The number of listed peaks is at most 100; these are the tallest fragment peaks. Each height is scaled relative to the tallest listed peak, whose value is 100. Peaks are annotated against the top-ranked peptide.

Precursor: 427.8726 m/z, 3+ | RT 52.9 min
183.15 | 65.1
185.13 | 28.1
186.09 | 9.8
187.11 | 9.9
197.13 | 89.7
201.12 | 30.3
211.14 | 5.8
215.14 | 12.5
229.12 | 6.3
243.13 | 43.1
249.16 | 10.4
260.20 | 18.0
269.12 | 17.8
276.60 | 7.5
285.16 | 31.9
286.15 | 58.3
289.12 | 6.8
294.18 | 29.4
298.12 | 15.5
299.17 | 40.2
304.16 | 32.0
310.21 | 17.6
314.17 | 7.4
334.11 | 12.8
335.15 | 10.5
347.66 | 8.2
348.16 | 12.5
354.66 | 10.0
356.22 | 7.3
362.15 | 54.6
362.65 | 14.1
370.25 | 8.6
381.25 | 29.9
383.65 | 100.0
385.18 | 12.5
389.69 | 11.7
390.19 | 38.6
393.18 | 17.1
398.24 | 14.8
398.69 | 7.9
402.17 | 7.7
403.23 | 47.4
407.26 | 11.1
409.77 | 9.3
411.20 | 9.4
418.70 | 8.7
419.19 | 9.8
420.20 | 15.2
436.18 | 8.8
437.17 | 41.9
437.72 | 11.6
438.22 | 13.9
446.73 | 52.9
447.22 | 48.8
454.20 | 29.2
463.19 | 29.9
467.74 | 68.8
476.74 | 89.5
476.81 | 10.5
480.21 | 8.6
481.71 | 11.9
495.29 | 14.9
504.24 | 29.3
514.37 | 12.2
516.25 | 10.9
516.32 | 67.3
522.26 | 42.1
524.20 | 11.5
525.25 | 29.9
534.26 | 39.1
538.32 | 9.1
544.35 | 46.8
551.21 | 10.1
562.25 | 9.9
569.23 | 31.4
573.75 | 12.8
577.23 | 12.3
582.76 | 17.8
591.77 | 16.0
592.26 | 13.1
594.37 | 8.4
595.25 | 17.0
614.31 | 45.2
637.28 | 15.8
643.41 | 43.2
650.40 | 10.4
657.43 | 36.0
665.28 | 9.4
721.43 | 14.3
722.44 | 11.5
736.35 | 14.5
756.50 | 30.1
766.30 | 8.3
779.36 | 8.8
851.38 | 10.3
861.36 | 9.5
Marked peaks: 304.16 y2 +ER, 403.23 y3 +V, 516.32 y4 +L, 335.15 y5++ +D[+37.9469], 420.20 y7++ +AV, 476.74 y8++ +L, 534.26 y9++ +D, 591.77 y10++ +D, 766.30 b7, 286.15 y2-H2O, 411.20 y7-H2O++, 467.74 y8-H2O++, 525.25 y9-H2O++, 582.76 y10-H2O++, 187.11 a2, 437.17 internal LAVD[+37.9469]
Top candidate: VDDLAVDLVER plus a calcium ion in place of two protons (+37.947 Da), site not determined, 0.90

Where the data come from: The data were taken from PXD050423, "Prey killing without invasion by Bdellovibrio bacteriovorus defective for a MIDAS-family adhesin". Proteomics of empty E. coli prey bdelloplasts left after predation by a Bdellovibrio bacteriovorus mutant lacking the MIDAS adhesin gene bd0875. The aim was to show that predator proteins secreted during failed invasion remain in the dead prey. A single enriched sample was analysed. For digestion, trypsin was used. MS/MS on Q Exactive, fragmentation by HCD.